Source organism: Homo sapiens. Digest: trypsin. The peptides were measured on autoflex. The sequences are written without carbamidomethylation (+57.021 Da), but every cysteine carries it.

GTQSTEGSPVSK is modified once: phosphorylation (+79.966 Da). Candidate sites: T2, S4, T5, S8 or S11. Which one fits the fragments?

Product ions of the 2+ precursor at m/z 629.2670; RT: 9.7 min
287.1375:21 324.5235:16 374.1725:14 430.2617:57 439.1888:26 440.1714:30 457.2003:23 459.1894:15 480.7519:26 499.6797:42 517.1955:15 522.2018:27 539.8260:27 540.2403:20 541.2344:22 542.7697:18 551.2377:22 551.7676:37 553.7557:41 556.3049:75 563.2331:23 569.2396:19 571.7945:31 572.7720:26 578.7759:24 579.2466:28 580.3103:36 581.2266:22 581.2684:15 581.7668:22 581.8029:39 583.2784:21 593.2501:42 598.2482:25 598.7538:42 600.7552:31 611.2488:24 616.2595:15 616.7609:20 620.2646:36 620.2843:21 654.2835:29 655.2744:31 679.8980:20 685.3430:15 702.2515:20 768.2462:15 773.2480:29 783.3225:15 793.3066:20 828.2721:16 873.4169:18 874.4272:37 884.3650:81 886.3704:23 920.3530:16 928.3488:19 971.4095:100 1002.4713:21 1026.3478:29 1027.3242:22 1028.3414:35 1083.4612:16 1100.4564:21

The residue carrying it is S8: GTQSTEGS[Phospho]PVSK. Modification at S8 explains y6 at 654.2835 and y7 at 783.3225; modification at T5 does not. The evidence from y4 at 430.2617 and b8 at 828.2721 fits S8 and not S11. The site that agrees with y6 at 654.2835, y7 at 783.3225 and y8 at 884.3650 is S8 and not S4.

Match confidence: 0.99
Peaks accounted for: 430.26: y4; 654.28: y6; 783.32: y7; 884.37: y8; 971.41: y9; 600.76: y11^2; 287.14: b3; 374.17: b4; 828.27: b8; 579.25: y5-H2O; 556.30: y6-H3PO4; 685.34: y7-H3PO4; 873.42: y9-H3PO4; 541.23: y10-H2O^2; 551.77: y11-H3PO4^2; 457.20: b5-H2O; 620.26: prec-H2O^2